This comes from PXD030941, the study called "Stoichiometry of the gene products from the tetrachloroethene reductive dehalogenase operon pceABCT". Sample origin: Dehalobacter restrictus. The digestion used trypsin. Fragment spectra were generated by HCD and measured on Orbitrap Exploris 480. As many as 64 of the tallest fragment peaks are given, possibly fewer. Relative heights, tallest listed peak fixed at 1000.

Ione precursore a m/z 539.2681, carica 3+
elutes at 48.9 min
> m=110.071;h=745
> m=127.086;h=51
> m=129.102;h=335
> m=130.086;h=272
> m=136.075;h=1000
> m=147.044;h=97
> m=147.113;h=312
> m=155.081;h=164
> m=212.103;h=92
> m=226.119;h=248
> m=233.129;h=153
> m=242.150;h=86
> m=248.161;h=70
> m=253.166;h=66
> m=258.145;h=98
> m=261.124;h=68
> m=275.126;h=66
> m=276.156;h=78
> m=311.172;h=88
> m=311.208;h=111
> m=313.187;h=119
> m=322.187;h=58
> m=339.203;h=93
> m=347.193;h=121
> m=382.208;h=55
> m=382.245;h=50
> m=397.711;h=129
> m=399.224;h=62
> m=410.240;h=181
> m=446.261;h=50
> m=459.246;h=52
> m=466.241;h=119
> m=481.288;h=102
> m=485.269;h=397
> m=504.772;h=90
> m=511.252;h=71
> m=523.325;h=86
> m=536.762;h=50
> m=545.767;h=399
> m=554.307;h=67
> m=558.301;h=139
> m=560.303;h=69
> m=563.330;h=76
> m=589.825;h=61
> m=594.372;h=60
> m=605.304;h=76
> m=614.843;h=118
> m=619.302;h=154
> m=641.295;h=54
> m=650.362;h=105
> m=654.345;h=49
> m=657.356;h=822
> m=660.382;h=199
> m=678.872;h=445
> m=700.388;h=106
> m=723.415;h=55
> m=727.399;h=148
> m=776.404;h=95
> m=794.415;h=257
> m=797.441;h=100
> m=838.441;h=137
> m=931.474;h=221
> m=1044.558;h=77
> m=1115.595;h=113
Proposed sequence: LRPNIEDHDFMTK - confident
Modified residues: none | Chemical formula: C70H110N20O22S | Mass error: +0.0 ppm | Explained intensity: 28% | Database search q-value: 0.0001 | Protein's organism: Dehalobacter restrictus | Residues the ladder does not order: L1-N4
Peaks accounted for: 110.071: Imm-H, 545.767: b9²⁺, 129.102: y1-H2O, 147.113: y1, 130.086: y1-NH3, 619.302: b10²⁺, 838.441: b7, 481.288: b4, 248.161: y2, 253.166: b2-NH3, 594.372: b5, 723.415: b6, 641.295: y5, 127.086: b2-NH3²⁺, 536.762: b9-H2O²⁺